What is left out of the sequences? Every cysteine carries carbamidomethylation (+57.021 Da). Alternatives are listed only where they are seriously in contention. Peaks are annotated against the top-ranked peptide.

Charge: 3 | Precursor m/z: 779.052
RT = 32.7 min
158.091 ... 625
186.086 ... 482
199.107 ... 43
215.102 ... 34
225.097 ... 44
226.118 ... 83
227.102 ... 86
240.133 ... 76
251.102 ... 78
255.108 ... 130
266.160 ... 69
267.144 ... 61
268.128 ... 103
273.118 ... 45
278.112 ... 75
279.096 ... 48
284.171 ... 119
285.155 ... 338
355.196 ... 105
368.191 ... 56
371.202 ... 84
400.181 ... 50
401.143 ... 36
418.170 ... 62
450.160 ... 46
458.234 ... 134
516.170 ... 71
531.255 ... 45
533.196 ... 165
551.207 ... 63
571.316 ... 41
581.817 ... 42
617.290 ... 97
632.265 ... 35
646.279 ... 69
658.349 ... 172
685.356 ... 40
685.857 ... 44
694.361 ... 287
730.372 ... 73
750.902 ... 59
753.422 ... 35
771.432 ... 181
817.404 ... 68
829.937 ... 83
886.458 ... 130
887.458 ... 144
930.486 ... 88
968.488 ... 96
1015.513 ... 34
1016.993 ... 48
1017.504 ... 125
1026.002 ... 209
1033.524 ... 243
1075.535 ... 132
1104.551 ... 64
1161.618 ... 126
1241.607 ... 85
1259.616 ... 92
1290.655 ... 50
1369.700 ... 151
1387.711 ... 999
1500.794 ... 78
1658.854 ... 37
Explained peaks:
m/z 284.171: y2 +HK
m/z 371.202: y3 +S
m/z 458.234: y4 +S
m/z 571.316: y5 +I
m/z 658.349: y6 +S
m/z 771.432: y7 +L
m/z 886.458: y8 +D
m/z 1033.524: y9 +F
m/z 1161.618: y10 +K
m/z 1290.655: y11 +E
m/z 1387.711: y12 +P
m/z 694.361: y12++
m/z 1500.794: y13 +I
m/z 750.902: y13++
m/z 1658.854: y15 +GT
m/z 829.937: y15++
m/z 968.488: y17++ +YN
m/z 1026.002: y18++ +D
m/z 1075.535: y19++ +V
m/z 186.086: b2 +NA
m/z 285.155: b3 +V
m/z 400.181: b4 +D
m/z 266.160: y2-H2O
m/z 753.422: y7-H2O
m/z 1015.513: y9-H2O
m/z 1369.700: y12-H2O
m/z 685.356: y12-H2O++
m/z 1016.993: y18-H2O++
m/z 267.144: b3-H2O
m/z 268.128: b3-NH3
m/z 158.091: a2
m/z 199.107: int PE-CO
m/z 215.102: int VD
m/z 225.097: int SH
m/z 227.102: int PE
m/z 251.102: int DY-CO
m/z 255.108: int NGT-H2O
m/z 273.118: int NGT
m/z 278.112: int YN
m/z 279.096: int DY
m/z 355.196: int PEK
m/z 450.160: int DYNG
m/z 617.290: int PEKFD
m/z 730.372: int PEKFDL
m/z 685.857: y12-H2O++ isotope
m/z 887.458: y8 isotope
Best match: NAVDYNGTIPEKFDLSISSHK (0.99)
Modified residues: none
Elemental formula: C103H159N27O35
Theoretical neutral mass: 2334.1492 Da
Bonds covered: 16 of 20
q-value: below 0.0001
From protein: Candidate alpha,alpha-trehalase Glycoside hydrolase family 37 (Fjoh_1262, A5FKH1)
Protein's organism: Flavobacterium johnsoniae

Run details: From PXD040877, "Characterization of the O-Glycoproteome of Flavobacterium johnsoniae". The sample is from Flavobacterium johnsoniae UW101. Recorded for this sample: strain: UW101; material: soluble fraction; extract: SDS-PAGE gel bands, trypsin digest. For digestion, trypsin was used. The peptides were measured on Orbitrap Fusion Lumos.